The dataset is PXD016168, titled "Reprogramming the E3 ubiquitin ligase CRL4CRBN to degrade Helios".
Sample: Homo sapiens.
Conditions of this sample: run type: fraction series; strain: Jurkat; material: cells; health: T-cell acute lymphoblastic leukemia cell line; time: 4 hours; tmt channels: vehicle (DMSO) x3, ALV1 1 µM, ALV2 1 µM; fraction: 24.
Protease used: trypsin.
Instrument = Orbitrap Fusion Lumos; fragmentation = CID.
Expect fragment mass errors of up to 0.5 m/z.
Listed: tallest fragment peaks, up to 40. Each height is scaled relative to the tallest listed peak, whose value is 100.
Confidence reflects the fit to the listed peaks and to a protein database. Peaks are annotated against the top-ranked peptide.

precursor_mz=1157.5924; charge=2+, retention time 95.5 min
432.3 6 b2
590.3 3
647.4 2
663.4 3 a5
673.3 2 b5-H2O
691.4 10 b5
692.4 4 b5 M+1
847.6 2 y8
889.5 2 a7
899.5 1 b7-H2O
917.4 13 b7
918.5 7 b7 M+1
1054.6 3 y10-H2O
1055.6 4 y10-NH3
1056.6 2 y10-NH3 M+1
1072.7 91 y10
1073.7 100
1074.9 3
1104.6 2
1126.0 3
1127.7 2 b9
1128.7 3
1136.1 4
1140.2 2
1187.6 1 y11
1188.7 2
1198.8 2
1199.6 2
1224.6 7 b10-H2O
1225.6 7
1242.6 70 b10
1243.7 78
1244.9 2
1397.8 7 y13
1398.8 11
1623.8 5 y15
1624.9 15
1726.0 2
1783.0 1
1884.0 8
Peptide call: [TMT6plex]-SDTGTPEPLDPQGSLSLSQR (confidence 0.90)
PTMs: a TMT 6/10/11-plex tag on the N-terminus; Precursor mass error: +2.2 ppm; Explained intensity: 49%; Bonds covered: 6 of 19; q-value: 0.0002; Source protein: Rho GTPase-activating protein 9 (ARHGAP9, Q9BRR9); Order not shown by the fragments: S1-D2, T3-T5, P6-E7, P8-L9, P11-Q12, G13-R20